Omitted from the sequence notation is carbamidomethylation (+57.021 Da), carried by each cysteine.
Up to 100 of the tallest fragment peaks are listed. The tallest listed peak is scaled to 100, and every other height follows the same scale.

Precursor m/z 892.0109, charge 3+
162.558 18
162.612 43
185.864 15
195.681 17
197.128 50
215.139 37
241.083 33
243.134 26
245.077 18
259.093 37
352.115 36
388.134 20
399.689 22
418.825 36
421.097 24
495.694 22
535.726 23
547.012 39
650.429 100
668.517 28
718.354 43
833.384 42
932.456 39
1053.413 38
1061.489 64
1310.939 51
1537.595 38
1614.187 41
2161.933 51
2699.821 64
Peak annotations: 215.139 -> a2, 243.134 -> b2, 388.134 -> internal EEE, 718.354 -> y6, 833.384 -> y7, 932.456 -> y8, 1061.489 -> y9
Putative peptide: ELEEEDENS(+79.97)DDEVEVDSHTM(+15.99)VK (60%)
Observed mass: 2673.011 Da

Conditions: The specimen is from Carassius carassius. Sample details: material: brain; extract: phosphopeptides (TiO2 enrichment). Proteins were cut into peptides with trypsin. The measurements were made on Q Exactive.